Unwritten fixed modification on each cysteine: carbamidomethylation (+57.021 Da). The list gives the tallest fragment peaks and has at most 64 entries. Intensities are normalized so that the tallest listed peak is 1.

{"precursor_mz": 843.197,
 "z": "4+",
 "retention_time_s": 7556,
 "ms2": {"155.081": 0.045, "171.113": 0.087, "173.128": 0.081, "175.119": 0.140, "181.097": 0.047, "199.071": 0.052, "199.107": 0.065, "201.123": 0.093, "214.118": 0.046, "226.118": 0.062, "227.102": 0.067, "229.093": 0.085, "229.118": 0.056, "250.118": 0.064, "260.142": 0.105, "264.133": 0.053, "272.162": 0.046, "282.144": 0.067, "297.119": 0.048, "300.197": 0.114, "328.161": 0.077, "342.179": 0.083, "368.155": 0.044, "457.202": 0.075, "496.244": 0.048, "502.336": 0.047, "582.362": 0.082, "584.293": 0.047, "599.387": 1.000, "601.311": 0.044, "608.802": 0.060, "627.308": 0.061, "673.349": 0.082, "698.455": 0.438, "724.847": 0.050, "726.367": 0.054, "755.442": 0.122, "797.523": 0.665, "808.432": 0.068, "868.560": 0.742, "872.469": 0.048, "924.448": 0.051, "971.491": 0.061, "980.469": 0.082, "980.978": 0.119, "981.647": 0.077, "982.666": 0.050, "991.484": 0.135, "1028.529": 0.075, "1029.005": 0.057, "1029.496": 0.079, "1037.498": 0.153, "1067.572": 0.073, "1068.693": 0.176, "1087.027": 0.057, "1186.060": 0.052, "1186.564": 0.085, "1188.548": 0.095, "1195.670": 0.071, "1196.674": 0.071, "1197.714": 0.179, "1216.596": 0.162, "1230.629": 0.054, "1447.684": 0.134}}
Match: MKPPFPAGAGLYGCPTTVNNVESIAVVPTILR (confidence 99%)
Matched intensity: 73%
Bond coverage: 15 of 31
Source protein: NADH-quinone oxidoreductase subunit F (nuoF, Q5LPS2)
Order not shown by the fragments: M1-K2, P3-F5, P6-L11, G13-C14, P15-N19, E22-S23, T29-L31
Fragment ions: int. GL at 171.113 | int. TV-CO at 173.128 | y1 at 175.119 | int. PT-H2O at 181.097 | int. PT at 199.107 | int. TV at 201.123 | int. VN at 214.118 | int. PAG at 226.118 | int. NN at 229.093 | int. VE at 229.118 | b2 at 260.142 | int. SIA at 272.162 | y5++ at 300.197 | int. VNN at 328.161 | int. PPF at 342.179 | int. NNVE at 457.202 | y4 at 502.336 | y5-NH3 at 582.362 | b5-NH3 at 584.293 | y5 at 599.387 | b5 at 601.311 | int. PTTVNN at 627.308 | y6 at 698.455 | y7 at 797.523 | y8 at 868.560 | b19++ at 980.469 | b19++ 13C at 980.978 | y9 at 981.647 | b20++ at 1037.498 | b11 at 1067.572 | b21++ at 1087.027 | b23-H2O++ at 1186.060 | b23-NH3++ at 1186.564 | y11 at 1197.714 | b12 at 1230.629 | b14 at 1447.684

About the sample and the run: Species in the dataset: Alteromonas macleodii and Ruegeria pomeroyi DSS-3. The peptides result from digestion with trypsin. For these measurements the instrument was Orbitrap Fusion.